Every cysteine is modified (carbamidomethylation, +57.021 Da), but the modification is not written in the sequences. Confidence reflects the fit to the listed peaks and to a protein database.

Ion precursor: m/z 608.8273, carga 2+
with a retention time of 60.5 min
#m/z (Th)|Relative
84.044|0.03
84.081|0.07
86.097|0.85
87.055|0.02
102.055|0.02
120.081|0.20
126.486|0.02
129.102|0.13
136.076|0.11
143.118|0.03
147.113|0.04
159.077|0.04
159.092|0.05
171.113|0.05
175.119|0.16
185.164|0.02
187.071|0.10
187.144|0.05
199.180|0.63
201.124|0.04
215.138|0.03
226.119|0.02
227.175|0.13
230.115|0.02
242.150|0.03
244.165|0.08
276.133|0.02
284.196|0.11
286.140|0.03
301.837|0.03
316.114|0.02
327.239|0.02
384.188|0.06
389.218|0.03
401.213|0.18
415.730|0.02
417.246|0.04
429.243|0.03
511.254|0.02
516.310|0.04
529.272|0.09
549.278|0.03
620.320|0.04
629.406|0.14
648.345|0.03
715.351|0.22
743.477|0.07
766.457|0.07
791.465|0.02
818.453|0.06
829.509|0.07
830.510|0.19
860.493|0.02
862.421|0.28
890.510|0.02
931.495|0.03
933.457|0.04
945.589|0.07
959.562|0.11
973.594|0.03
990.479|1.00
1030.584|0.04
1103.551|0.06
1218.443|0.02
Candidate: LIGAFWQPER
Conf.: 0.99
Modifications: none | Error: +0.0 ppm | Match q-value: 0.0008 | From protein: Pentafunctional AROM polypeptide (SMACR_02366, A0A8S8ZL03) | Taxon: Sordaria macrospora | Observed mass: 1215.640 Da | Cleavage: one end was not made by the enzyme
Peak identities: y1 +R (175.12), y3 +PE (401.21), y4 +Q (529.27), y5 +W (715.35), y6 +F (862.42), y7 +A (933.46), y8 +G (990.48), b2 +LI (227.18), b3 +G (284.20), y3-NH3 (384.19), a2 (199.18), int. IG-CO (143.12), int. IG (171.11), int. QP (226.12), int. IGA (242.15), int. GAF (276.13), int. IGAF (389.22), imm(E-H2O) (84.04), imm(L/I) (86.10), imm(E) (102.06), imm(F) (120.08), imm(W) (159.09)

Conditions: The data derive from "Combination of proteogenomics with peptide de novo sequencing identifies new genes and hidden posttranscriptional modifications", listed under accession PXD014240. The specimen is from Sordaria macrospora. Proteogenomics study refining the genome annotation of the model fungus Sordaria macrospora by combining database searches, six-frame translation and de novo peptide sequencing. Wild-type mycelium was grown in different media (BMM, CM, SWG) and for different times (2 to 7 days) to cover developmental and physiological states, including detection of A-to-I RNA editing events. Sample details: strain: R19027 (wild type); genotype: wild type; genome: PRJNA391581; material: mycelium; time: 7 days; medium: BMM liquid medium; method: trypsin digestion, pH 8. Peptides were produced with trypsin as the protease.